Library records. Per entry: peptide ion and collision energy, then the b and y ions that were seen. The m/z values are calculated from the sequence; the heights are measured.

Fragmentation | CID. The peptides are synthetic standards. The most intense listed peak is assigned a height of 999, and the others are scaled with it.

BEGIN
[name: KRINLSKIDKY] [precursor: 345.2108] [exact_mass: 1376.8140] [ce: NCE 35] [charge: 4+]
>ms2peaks
143.105/9 <b2++> | 182.081/150 <y1> |
209.143/23 <b5+++> | 213.105/1 <y3++> |
222.799/4 <y5+++> | 256.669/7 <b4++> |
269.647/649 <y4++> | 280.852/21 <b7+++> |
285.203/6 <b2> | 289.504/32 <y7+++> |
310.176/93 <y2> | 313.211/327 <b5++> |
318.547/57 <b8+++> | 327.519/26 <y8+++> |
333.695/138 <y5++> | 356.727/85 <b6++> |
356.889/85 <b9+++> | 365.213/123 <y9+++> |
377.211/336 <y6++> | 398.287/20 <b3> |
417.247/999 <y10+++> | 420.774/621 <b7++> |
425.203/551 <y3> | 433.753/338 <y7++> |
477.316/11 <b8++> | 490.774/119 <y8++> |
512.330/12 <b4> | 534.830/161 <b9++> |
538.287/156 <y4> | 547.316/190 <y9++> |
625.367/6 <y10++> | 625.414/6 <b5> |
666.382/11 <y5> | 712.446/20 <b6> |
753.414/14 <y6> | 980.541/1 <y8>
END

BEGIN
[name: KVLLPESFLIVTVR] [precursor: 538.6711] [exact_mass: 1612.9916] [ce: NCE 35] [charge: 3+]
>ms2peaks
171.131/1 <b3++> | 175.119/28 <y1> |
228.171/11 <b2> | 237.655/18 <y4++> |
274.187/200 <y2> | 276.199/6 <b5++> |
294.197/148 <y5++> | 340.721/9 <b6++> |
341.255/49 <b3> | 350.739/80 <y6++> |
375.235/545 <y3> | 384.237/21 <b7++> |
424.274/29 <y7++> | 454.339/742 <b4> |
457.771/80 <b8++> | 467.790/23 <y8++> |
474.303/999 <y4> | 514.313/485 <b9++> |
532.311/4 <y9++> | 551.392/4 <b5> |
570.855/576 <b10++> | 580.837/93 <y10++> |
587.388/754 <y5> | 620.389/182 <b11++> |
637.379/20 <y11++> | 670.913/311 <b12++> |
680.434/34 <b6> | 700.472/148 <y6> |
720.447/27 <b13++> | 743.456/5 <y13++> |
767.466/37 <b7> | 847.540/10 <y7> |
914.535/119 <b8> | 934.572/6 <y8> |
1027.619/119 <b9> | 1063.615/1 <y9> |
1140.703/20 <b10> | 1160.667/1 <y10> |
1239.771/1 <b11>
END

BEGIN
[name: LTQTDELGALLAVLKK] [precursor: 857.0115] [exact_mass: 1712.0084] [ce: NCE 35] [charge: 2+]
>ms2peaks
275.208/48 <y2> | 343.198/14 <b3> |
388.292/161 <y3> | 428.305/25 <y8++> |
444.245/23 <b4> | 487.360/156 <y4> |
513.358/26 <y10++> | 558.397/256 <y5> |
559.272/178 <b5> | 635.392/39 <y12++> |
671.481/302 <y6> | 685.916/60 <y13++> |
688.315/73 <b6> | 749.946/411 <y14++> |
784.565/306 <y7> | 800.469/318 <y15++> |
801.399/221 <b7> | 912.624/999 <y9> |
929.457/88 <b9> | 1025.708/480 <y10> |
1042.542/116 <b10> | 1154.751/367 <y11> |
1155.626/385 <b11> | 1226.663/68 <b12> |
1269.778/214 <y12> | 1325.731/104 <b13> |
1370.825/286 <y13> | 1438.815/49 <b14> |
1498.884/34 <y14> | 1566.910/15 <b15> |
1599.932/1 <y15>
END

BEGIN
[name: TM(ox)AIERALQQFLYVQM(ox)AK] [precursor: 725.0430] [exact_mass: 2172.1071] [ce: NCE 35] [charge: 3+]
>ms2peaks
218.150/12 <y2> | 247.126/23 <y4++> |
249.090/42 <b2> | 320.127/29 <b3> |
365.185/104 <y3> | 378.191/16 <y6++> |
395.200/23 <b7++> | 433.212/35 <b4> |
434.733/30 <y7++> | 493.244/209 <y4> |
508.268/36 <y8++> | 515.771/79 <b9++> |
562.254/31 <b5> | 572.297/72 <y9++> |
579.800/198 <b10++> | 592.312/381 <y5> |
636.326/189 <y10++> | 653.335/891 <b11++> |
709.877/905 <b12++> | 718.355/21 <b6> |
755.376/999 <y6> | 789.392/45 <b7> |
791.408/477 <b13++> | 806.437/22 <y13++> |
840.943/299 <b14++> | 868.460/450 <y7> |
870.959/119 <y14++> | 902.476/89 <b8> |
904.972/91 <b15++> | 927.501/85 <y15++> |
963.019/141 <y16++> | 978.490/114 <b16++> |
1014.008/139 <b17++> | 1015.528/130 <y8> |
1030.535/97 <b9> | 1036.537/7 <y17++> |
1143.587/70 <y9> | 1158.594/22 <b10> |
1305.662/19 <b11> | 1418.746/14 <b12> |
1581.809/4 <b13> | 1680.878/3 <b14>
END

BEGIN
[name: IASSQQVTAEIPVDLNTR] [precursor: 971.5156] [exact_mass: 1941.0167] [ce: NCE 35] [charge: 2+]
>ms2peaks
272.160/1 <b3> | 276.167/2 <y2> |
359.193/1 <b4> | 390.210/18 <y3> |
487.251/15 <b5> | 503.294/41 <y4> |
528.788/5 <y9++> | 564.306/7 <y10++> |
615.310/19 <b6> | 618.321/58 <y5> |
664.364/32 <y12++> | 714.378/75 <b7> |
717.389/16 <y6> | 728.394/8 <y13++> |
792.423/8 <y14++> | 814.442/999 <y7> |
815.426/339 <b8> | 835.939/13 <y15++> |
879.455/20 <y16++> | 886.463/81 <b9> |
927.526/172 <y8> | 1015.505/125 <b10> |
1056.568/145 <y9> | 1127.605/109 <y10> |
1128.589/439 <b11> | 1225.642/2 <b12> |
1228.653/182 <y11> | 1324.711/29 <b13> |
1327.722/68 <y12> | 1439.738/10 <b14> |
1455.780/24 <y13> | 1552.822/24 <b15> |
1583.839/6 <y14> | 1666.865/10 <b16> |
1670.871/1 <y15> | 1767.912/7 <b17>
END

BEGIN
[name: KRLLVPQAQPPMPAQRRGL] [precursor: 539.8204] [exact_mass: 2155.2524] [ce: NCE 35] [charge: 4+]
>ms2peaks
171.129/1 <b4+++> | 173.116/1 <y3++> |
189.123/1 <y2> | 204.151/1 <b5+++> |
210.466/1 <y5+++> | 234.145/1 <y6+++> |
251.166/2 <y4++> | 256.189/2 <b4++> |
266.496/2 <y7+++> | 279.189/3 <b7+++> |
285.203/3 <b2> | 305.724/18 <b5++> |
310.176/2 <y8+++> | 315.196/5 <y5++> |
342.527/9 <y9+++> | 345.224/2 <y3> |
345.554/2 <b9+++> | 354.250/16 <b6++> |
374.878/103 <y10+++> | 377.905/2 <b10+++> |
398.287/6 <b3> | 399.241/12 <y7++> |
410.256/14 <b11+++> | 418.279/120 <b7++> |
441.243/8 <y12+++> | 453.798/70 <b8++> |
453.936/70 <b12+++> | 486.287/12 <b13+++> |
501.326/29 <y4> | 511.371/84 <b4> |
513.287/92 <y9++> | 516.281/464 <y14+++> |
517.827/250 <b9++> | 549.303/7 <y15+++> |
561.814/999 <y10++> | 566.353/35 <b10++> |
610.440/185 <b5> | 624.693/8 <y17+++> |
625.843/137 <y11++> | 629.384/2 <y5> |
656.719/13 <b17+++> | 661.362/256 <y12++> |
675.727/70 <b18+++> | 676.726/99 <y18+++> |
680.400/17 <b12++> | 700.421/17 <y6> |
707.493/5 <b6> | 725.391/44 <y13++> |
764.445/4 <b14++> | 773.917/51 <y14++> |
797.474/2 <y7> | 823.451/3 <y15++> |
828.474/1 <b15++> | 835.551/19 <b7> |
879.993/1 <y16++> | 906.525/16 <b16++> |
906.588/16 <b8> | 928.515/1 <y8> |
936.535/2 <y17++> | 984.575/1 <b17++> |
1025.567/1 <y9> | 1034.647/13 <b9> |
1122.620/1 <y10> | 1131.700/1 <b10>
END

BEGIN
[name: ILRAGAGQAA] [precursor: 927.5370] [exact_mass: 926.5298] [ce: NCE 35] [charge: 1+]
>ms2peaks
346.172/17 <y4> | 383.277/273 <b3> |
417.209/47 <y5> | 454.314/170 <b4> |
474.231/131 <y6> | 511.335/110 <b5> |
545.268/271 <y7> | 582.372/62 <b6> |
639.394/268 <b7> | 701.369/256 <y8> |
767.452/355 <b8> | 814.453/571 <y9> |
838.489/999 <b9>
END